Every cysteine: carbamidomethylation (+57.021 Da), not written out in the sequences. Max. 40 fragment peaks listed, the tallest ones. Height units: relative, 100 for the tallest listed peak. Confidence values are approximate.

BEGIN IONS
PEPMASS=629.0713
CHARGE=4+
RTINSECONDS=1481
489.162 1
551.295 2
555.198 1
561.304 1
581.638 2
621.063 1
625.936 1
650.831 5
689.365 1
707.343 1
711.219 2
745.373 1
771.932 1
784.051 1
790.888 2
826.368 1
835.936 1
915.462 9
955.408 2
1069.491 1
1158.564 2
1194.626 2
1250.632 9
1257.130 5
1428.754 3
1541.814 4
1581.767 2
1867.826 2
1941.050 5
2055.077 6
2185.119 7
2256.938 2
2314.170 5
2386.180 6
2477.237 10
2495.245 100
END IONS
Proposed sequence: QAEEDAKAELKAEGKPEQIWDK 0.99
Modified residues: none; Molecular formula: C109H173N29O39; Mass error: +4.6 ppm; Explained intensity: 26%; Bonds covered: 11 of 21; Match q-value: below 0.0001; Organism: Flavobacterium johnsoniae; Observed mass: 2512.256 Da
Interpreted peaks:
m/z 561.304: y4
m/z 689.365: y5
m/z 915.462: y7
m/z 650.831: y11++
m/z 1428.754: y12
m/z 1541.814: y13
m/z 835.936: y14++
m/z 1941.050: y17
m/z 2185.119: y19
m/z 2314.170: y20
m/z 707.343: b13++
m/z 555.198: b5-H2O
m/z 826.368: b8-NH3
m/z 955.408: b9-NH3
m/z 1581.767: b15-NH3
m/z 1257.130: parent++

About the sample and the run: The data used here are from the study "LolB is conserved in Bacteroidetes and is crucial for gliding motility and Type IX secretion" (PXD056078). The sample was taken from Flavobacterium johnsoniae. Protease used: trypsin. Spectrometer: timsTOF Pro.